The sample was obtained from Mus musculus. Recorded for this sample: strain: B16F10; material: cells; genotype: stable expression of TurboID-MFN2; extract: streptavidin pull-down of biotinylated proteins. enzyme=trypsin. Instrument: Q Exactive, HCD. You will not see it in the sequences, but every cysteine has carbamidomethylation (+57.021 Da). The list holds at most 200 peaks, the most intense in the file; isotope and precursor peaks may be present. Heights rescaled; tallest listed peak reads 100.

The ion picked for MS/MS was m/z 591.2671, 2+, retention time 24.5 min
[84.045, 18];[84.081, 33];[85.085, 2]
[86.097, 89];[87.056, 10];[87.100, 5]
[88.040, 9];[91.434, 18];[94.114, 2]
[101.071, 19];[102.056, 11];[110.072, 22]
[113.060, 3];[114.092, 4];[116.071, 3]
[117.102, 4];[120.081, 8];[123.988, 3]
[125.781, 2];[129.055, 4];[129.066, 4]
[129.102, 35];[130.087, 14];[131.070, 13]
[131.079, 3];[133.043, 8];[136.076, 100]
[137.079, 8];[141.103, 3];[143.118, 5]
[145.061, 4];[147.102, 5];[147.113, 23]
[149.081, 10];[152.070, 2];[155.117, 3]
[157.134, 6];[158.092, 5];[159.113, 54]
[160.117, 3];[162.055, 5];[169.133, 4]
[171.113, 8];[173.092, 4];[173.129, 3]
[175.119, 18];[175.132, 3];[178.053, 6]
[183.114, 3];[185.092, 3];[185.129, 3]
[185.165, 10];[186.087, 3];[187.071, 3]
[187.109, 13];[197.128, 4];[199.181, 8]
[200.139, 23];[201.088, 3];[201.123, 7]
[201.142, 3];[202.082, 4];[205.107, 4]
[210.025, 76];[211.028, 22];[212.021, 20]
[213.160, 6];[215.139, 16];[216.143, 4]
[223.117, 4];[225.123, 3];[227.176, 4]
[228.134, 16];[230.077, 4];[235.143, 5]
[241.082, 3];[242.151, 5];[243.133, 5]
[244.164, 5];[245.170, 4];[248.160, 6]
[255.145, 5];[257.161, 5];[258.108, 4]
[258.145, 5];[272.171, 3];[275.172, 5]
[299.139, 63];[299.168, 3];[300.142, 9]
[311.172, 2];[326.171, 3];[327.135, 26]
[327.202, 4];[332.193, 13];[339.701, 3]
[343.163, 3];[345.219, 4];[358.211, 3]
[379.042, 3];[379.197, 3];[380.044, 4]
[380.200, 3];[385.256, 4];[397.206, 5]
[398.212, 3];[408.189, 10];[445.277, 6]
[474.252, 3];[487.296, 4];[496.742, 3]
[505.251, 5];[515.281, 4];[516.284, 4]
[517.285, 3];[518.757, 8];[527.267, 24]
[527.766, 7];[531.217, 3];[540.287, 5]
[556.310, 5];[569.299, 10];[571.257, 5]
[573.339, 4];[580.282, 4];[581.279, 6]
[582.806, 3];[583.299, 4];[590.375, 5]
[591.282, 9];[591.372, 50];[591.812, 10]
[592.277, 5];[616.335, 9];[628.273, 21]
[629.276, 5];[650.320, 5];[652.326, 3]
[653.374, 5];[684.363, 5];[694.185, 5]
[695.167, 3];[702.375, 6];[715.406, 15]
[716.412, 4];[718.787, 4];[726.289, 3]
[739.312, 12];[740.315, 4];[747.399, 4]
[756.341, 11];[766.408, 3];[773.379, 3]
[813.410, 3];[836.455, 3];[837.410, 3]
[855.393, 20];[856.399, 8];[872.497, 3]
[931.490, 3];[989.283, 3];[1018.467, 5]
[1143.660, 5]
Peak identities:
imm. Q-NH3	84.045
imm. K-NH3	84.081
imm. K-NH3 iso1	85.085
imm. Q	101.071
y1-H2O	129.102
y1-NH3	130.087
imm. C(cam)	133.043
imm. Y	136.076
imm. Y iso1	137.079
y1	147.113
y2	248.160
a2	299.139
a2 iso1	300.142
b2	327.135
y3	408.189
y4	571.257
y5	628.273
y5 iso1	629.276
y6-NH3	739.312
y6-NH3 iso1	740.315
y6	756.341
y7	855.393
y7 iso1	856.399
y8	1018.467
Possible identities:
* YYVQGYCTK, probability 0.99
Mods: only the fixed ones
Precursor error: -2.2 ppm
Cleavages seen: 8 of 8
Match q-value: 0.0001
Organism: Mus musculus
Observed mass: 1180.520 Da